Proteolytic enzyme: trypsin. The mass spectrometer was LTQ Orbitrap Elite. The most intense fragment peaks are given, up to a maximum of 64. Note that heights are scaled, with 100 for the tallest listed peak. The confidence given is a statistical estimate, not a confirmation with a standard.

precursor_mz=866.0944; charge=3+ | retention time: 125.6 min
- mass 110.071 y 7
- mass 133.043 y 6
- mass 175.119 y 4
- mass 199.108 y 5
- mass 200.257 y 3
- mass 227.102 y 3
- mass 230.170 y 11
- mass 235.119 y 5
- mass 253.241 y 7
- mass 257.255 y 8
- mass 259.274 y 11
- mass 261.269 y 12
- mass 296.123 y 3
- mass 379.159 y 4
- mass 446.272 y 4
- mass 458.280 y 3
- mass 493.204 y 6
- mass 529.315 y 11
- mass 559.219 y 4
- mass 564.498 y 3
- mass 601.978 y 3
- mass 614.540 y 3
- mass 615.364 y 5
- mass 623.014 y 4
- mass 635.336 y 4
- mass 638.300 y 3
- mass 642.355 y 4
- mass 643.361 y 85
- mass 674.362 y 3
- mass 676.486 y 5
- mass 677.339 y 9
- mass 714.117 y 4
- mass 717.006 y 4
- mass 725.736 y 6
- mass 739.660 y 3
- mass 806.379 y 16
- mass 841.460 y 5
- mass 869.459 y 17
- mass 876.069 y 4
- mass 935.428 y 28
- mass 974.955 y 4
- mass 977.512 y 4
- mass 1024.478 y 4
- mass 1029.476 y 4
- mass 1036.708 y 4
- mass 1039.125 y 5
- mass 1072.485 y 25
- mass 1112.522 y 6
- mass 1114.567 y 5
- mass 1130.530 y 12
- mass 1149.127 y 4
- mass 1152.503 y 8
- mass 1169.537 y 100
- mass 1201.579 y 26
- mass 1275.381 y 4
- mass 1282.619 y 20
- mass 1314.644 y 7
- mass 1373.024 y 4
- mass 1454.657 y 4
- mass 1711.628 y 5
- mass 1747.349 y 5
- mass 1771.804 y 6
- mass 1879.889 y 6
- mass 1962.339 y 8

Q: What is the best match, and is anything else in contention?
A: (tmt)-LDANPEC(cam)TAILPHEEAC(cam)TGLR
Estimated probability: 0.99
Alternative assignments: -

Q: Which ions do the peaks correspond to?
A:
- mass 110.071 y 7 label immonium H
- mass 133.043 y 6 label immonium C(cam)
- mass 175.119 y 4 label y1
- mass 199.108 y 5 label int(PE-CO)
- mass 200.257 y 3 label unassigned
- mass 227.102 y 3 label int(PE)
- mass 230.170 y 11 label whole tag
- mass 235.119 y 5 label int(PH)
- mass 253.241 y 7 label unassigned
- mass 257.255 y 8 label unassigned
- mass 259.274 y 11 label unassigned
- mass 261.269 y 12 label unassigned
- mass 296.123 y 3 label unassigned
- mass 379.159 y 4 label unassigned
- mass 446.272 y 4 label y4
- mass 458.280 y 3 label b2
- mass 493.204 y 6 label int(PHEE)
- mass 529.315 y 11 label b3
- mass 559.219 y 4 label int(PEC(cam)TA)
- mass 564.498 y 3 label unassigned
- mass 601.978 y 3 label unassigned
- mass 614.540 y 3 label unassigned
- mass 615.364 y 5 label a4
- mass 623.014 y 4 label unassigned
- mass 635.336 y 4 label unassigned
- mass 638.300 y 3 label unassigned
- mass 642.355 y 4 label unassigned
- mass 643.361 y 85 label b4
- mass 674.362 y 3 label unassigned
- mass 676.486 y 5 label unassigned
- mass 677.339 y 9 label y6
- mass 714.117 y 4 label unassigned
- mass 717.006 y 4 label unassigned
- mass 725.736 y 6 label unassigned
- mass 739.660 y 3 label unassigned
- mass 806.379 y 16 label y7
- mass 841.460 y 5 label a6
- mass 869.459 y 17 label b6
- mass 876.069 y 4 label unassigned
- mass 935.428 y 28 label y8
- mass 974.955 y 4 label unassigned
- mass 977.512 y 4 label unassigned
- mass 1024.478 y 4 label unassigned
- mass 1029.476 y 4 label b7
- mass 1036.708 y 4 label unassigned
- mass 1039.125 y 5 label unassigned
- mass 1072.485 y 25 label y9
- mass 1112.522 y 6 label b8-H2O
- mass 1114.567 y 5 label unassigned
- mass 1130.530 y 12 label b8
- mass 1149.127 y 4 label unassigned
- mass 1152.503 y 8 label y10-NH3
- mass 1169.537 y 100 label y10
- mass 1201.579 y 26 label b9
- mass 1275.381 y 4 label unassigned
- mass 1282.619 y 20 label y11
- mass 1314.644 y 7 label b10
- mass 1373.024 y 4 label unassigned
- mass 1454.657 y 4 label unassigned
- mass 1711.628 y 5 label unassigned
- mass 1747.349 y 5 label unassigned
- mass 1771.804 y 6 label unassigned
- mass 1879.889 y 6 label unassigned
- mass 1962.339 y 8 label unassigned

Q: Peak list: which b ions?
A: b2, b3, b4, b6, b7, b8, b9 and b10.

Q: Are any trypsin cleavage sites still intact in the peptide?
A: Zero missed sites.

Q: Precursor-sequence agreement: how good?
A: The expected m/z is 866.0947, making the error -0.4 ppm.

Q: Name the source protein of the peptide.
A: Neurexin (MGAL_10B013425, A0A8B6FDZ2), residues 405 to 425.